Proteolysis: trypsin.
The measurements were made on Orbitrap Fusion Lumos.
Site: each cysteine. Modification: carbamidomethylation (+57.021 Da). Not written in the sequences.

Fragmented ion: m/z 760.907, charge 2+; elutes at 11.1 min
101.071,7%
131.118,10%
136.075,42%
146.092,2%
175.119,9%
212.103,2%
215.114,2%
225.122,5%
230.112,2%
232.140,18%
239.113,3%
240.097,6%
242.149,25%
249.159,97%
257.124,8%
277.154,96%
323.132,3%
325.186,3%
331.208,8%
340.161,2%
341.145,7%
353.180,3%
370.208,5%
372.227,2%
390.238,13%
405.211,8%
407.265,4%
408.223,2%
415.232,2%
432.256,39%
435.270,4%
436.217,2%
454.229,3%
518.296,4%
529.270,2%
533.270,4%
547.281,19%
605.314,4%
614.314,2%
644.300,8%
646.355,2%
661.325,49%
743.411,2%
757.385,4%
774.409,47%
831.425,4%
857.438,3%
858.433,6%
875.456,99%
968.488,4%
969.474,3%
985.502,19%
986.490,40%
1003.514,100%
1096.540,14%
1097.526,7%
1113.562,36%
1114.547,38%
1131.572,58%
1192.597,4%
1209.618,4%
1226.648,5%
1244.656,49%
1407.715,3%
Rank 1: LYLQQTLNDTVGR (0.99)
Mods: none | Monoisotopic mass: 1519.7995 Da | Share of listed intensity explained: 90% | Bond coverage: 12 of 12 | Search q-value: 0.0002 | Precursor neutral mass: 1519.799 Da | Stretches of unproven order: none
Identified fragments:
m/z 101.071: Imm-Q
m/z 136.075: Imm-Y
m/z 175.119: y1
m/z 212.103: internal QT-H2O
m/z 215.114: y2-NH3
m/z 230.112: internal QT
m/z 232.140: y2
m/z 242.149: internal LQ
m/z 249.159: a2
m/z 257.124: internal QQ
m/z 277.154: b2
m/z 331.208: y3
m/z 370.208: internal LQQ
m/z 372.227: b3-H2O
m/z 390.238: b3
m/z 405.211: internal YLQ
m/z 415.232: y4-NH3
m/z 432.256: y4
m/z 518.296: b4
m/z 529.270: y5-H2O
m/z 533.270: internal YLQQ
m/z 547.281: y5
m/z 614.314: y11-NH3²⁺
m/z 644.300: y6-NH3
m/z 646.355: b5
m/z 661.325: y6
m/z 757.385: y7-NH3
m/z 774.409: y7
m/z 857.438: y8-H2O
m/z 858.433: y8-NH3
m/z 875.456: y8
m/z 985.502: y9-H2O
m/z 986.490: y9-NH3
m/z 1003.514: y9
m/z 1113.562: y10-H2O
m/z 1114.547: y10-NH3
m/z 1131.572: y10
m/z 1226.648: y11-H2O
m/z 1244.656: y11
m/z 1407.715: y12